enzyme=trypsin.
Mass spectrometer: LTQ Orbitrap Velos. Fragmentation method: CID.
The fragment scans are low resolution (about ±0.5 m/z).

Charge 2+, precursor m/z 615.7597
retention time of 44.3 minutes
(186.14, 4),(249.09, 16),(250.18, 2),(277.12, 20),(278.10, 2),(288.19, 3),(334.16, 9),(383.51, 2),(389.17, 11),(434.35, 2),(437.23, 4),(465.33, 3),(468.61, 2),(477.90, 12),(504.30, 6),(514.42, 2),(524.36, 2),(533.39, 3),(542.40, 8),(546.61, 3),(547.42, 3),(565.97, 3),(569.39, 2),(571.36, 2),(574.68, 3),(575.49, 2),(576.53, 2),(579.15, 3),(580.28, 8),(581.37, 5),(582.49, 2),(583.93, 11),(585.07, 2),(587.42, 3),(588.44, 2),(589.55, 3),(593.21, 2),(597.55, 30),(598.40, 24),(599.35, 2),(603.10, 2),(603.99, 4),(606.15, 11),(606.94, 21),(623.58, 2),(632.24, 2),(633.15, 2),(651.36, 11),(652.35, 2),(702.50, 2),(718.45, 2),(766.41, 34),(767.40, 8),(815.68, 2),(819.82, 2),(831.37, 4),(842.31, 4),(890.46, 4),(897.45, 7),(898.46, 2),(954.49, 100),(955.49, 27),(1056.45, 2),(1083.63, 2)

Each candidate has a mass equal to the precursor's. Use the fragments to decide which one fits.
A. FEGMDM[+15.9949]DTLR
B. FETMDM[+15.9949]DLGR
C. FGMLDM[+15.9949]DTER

Best fit: A
The counts of b and y ions that match are 17 for A, 7 for B and 4 for C.

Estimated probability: 0.99
Matched peaks:
- y2, 288.19
- y3, 389.17
- y4, 504.30
- y5, 651.36
- y6, 766.41
- y7, 897.45
- y8, 954.49
- y8^2+, 477.90
- y9^2+, 542.40
- b2, 277.12
- b3, 334.16
- b4, 465.33
- b5, 580.28
- b7, 842.31
- b9, 1056.45
- a2, 249.09
- a4, 437.23
- prec-H2O^2+, 606.94
- y5 13C, 652.35
- y6 13C, 767.40
- y7 13C, 898.46
- y8 13C, 955.49